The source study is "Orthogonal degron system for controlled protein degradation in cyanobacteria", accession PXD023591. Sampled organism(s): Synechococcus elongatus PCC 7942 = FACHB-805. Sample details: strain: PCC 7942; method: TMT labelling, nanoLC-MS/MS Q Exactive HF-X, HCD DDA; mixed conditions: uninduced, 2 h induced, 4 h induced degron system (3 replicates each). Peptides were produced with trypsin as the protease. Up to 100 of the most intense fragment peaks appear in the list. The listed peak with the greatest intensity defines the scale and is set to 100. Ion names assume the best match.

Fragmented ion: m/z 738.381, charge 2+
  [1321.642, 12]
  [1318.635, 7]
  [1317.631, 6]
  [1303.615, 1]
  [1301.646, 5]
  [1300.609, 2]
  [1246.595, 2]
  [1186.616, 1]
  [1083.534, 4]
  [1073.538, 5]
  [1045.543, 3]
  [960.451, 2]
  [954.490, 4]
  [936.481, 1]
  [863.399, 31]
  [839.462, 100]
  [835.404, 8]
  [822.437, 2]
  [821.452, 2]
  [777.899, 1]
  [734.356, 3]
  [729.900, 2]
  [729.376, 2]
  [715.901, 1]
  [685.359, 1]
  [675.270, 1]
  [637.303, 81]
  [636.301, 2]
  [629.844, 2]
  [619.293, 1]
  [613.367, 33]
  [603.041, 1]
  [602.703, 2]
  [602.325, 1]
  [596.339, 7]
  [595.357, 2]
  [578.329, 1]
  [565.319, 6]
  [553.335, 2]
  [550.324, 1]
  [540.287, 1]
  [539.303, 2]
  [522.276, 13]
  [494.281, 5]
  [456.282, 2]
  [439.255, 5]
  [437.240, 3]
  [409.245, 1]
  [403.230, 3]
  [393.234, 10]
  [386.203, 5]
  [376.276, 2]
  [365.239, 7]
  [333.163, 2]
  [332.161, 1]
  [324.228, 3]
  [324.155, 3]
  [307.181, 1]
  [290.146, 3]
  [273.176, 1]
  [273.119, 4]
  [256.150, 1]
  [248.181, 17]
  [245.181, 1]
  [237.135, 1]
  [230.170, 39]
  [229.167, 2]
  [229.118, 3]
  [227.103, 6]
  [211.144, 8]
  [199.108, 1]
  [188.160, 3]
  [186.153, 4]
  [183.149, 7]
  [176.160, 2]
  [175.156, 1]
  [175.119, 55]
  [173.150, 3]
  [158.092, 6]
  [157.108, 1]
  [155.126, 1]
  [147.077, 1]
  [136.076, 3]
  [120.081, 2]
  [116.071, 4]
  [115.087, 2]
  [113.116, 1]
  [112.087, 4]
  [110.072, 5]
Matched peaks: 175.12 -> y1, 290.15 -> y2, 403.23 -> y3, 613.37 -> y5, 839.46 -> y7, 954.49 -> y8, 1083.53 -> y9, 393.23 -> b1, 522.28 -> b2, 637.30 -> b3, 734.36 -> b4, 863.40 -> b5, 960.45 -> b6, 1073.54 -> b7, 1186.62 -> b8, 1301.65 -> b9, 157.11 -> y1-H2O, 158.09 -> y1-NH3, 273.12 -> y2-NH3, 386.20 -> y3-NH3, 595.36 -> y5-H2O, 596.34 -> y5-NH3, 821.45 -> y7-H2O, 822.44 -> y7-NH3, 936.48 -> y8-H2O, 619.29 -> b3-H2O, 365.24 -> a1, 494.28 -> a2, 835.40 -> a5, 1045.54 -> a7, 729.38 -> parent-H2O^2, 183.15 -> int(PI-CO), 199.11 -> int(PE-CO), 211.14 -> int(PI), 227.10 -> int(PE), 229.12 -> int(LD), 324.16 -> int(PEP), 324.23 -> int(PIL), 437.24 -> int(PEPI), 439.26 -> int(PILD), 550.32 -> int(PEPIL), 112.09 -> imm. R-NH3, 136.08 -> imm. Y, 230.17 -> whole tag
Leading candidate: (+229.16)-YEDPEPILDR
Match confidence: confident, 99%
Mods: a TMT 6/10/11-plex tag on the N-terminus; Molecular formula: C63[13C]4H103N14[15N]O22; Calculated mass: 1474.7507 Da; Explained intensity: 81%; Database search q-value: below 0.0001; Measured neutral mass: 1474.747 Da; Order not fixed by the main ion series: none